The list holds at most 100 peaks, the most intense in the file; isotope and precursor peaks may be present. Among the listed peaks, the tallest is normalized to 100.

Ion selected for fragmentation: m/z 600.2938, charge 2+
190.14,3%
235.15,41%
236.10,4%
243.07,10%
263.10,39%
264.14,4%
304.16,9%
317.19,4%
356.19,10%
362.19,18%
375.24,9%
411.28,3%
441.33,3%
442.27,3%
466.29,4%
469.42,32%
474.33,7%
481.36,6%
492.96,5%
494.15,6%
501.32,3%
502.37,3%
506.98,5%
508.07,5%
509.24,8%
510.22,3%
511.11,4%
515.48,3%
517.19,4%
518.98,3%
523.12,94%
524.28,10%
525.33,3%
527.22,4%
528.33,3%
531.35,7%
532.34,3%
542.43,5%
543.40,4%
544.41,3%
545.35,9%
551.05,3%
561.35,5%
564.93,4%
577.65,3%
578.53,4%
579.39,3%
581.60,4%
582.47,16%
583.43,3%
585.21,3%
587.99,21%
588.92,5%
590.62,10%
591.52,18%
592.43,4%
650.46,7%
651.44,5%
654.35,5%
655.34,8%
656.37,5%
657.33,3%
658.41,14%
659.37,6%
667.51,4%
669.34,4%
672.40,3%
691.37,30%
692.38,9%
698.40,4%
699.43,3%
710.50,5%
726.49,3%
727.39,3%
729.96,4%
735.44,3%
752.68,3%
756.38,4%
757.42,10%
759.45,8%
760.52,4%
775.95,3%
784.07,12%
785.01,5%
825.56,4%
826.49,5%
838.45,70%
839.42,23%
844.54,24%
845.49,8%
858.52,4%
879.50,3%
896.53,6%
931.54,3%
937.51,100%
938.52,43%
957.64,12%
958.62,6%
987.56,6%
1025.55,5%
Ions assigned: 304.16 y2 | 531.35 y4 | 691.37 y5 | 838.45 y6 | 937.51 y7 | 469.42 y7 2+ | 263.10 b2 | 362.19 b3 | 509.24 b4 | 669.34 b5 | 896.53 b7 | 1025.55 b8 | 879.50 b7-NH3 | 235.15 a2 | 591.52 prec-H2O 2+ | 510.22 b4 iso1 | 692.38 y5 iso1 | 839.42 y6 iso1 | 938.52 y7 iso1
Peptide matches:
1. YVVFC[Carbamidomethyl]NIER 0.99
Formula: C54H82N14O15S
Theoretical neutral mass: 1198.5805 Da
Protein match: Sulfatase N-terminal domain-containing protein (CHLRE_04g226050v5, A0A2K3DUM3)
Taxon: Chlamydomonas reinhardtii
Neutral mass: 1198.573 Da

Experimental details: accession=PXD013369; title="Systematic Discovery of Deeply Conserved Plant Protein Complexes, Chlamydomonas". The sample was sourced from Chlamydomonas reinhardtii. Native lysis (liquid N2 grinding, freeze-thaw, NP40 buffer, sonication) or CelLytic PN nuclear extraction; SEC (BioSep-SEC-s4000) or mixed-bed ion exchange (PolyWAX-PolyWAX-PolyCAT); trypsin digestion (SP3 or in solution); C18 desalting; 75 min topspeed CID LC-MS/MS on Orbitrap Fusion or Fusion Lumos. Experimental condition: run type: fraction series; strain: UTEX 2337 (cell wall-less); material: whole cells; extract: nuclear extract (CelLytic PN kit); method: size exclusion fractionation (BioSep-SEC-s4000), Orbitrap Fusion; fraction: 34. Digested with trypsin. The fragment scans are low resolution (about ±0.5 m/z).